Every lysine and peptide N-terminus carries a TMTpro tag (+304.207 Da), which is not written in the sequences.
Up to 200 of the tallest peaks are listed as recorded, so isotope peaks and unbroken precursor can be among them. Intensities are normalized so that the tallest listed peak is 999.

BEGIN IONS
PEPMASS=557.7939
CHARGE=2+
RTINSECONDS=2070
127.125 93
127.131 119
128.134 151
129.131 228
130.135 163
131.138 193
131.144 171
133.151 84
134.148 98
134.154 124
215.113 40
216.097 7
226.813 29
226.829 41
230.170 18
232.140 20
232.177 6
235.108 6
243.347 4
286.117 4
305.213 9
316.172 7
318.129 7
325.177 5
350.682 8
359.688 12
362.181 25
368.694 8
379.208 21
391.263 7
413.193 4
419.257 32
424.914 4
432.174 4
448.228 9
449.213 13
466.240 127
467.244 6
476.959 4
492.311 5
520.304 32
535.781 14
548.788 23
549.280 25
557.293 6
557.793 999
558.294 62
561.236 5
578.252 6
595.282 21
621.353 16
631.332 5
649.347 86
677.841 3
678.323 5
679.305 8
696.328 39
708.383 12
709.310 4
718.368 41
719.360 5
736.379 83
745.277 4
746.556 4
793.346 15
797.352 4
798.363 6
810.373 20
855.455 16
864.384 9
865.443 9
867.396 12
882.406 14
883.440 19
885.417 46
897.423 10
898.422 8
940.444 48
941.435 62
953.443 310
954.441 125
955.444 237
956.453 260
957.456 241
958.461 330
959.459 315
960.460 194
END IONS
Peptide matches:
1. NTESFGR | 0.99
Mods: only the fixed ones; Molecular formula: C41[13C]7H76N12[15N]2O16; Mass error: -0.6 ppm; Intensity explained: 57%; Bonds covered: 5 of 6; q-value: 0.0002
Marked peaks:
127.125,tag reporter
127.131,tag reporter
128.134,tag reporter
129.131,tag reporter
130.135,tag reporter
131.138,tag reporter
131.144,tag reporter
133.151,tag reporter
134.148,tag reporter
134.154,tag reporter
215.113,y2-NH3
232.140,y2
305.213,cleaved tag
318.129,internal-TES
362.181,y3-NH3
379.208,y3
391.263,a1
419.257,b1
448.228,y4-H2O
449.213,y4-NH3
466.240,y4
467.244,y4 isotope
492.311,a2
520.304,b2
548.788,prec-H2O²⁺
549.280,prec-NH3²⁺
557.793,prec²⁺
558.294,prec²⁺ isotope
578.252,y5-NH3
595.282,y5
621.353,a3
631.332,b3-H2O
649.347,b3
678.323,y6-H2O
679.305,y6-NH3
696.328,y6
708.383,a4
718.368,b4-H2O
736.379,b4
855.455,a5
865.443,b5-H2O
883.440,b5

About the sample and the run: Species: Bdellovibrio bacteriovorus HD100. Digest: trypsin. For these measurements the instrument was Orbitrap Fusion Lumos.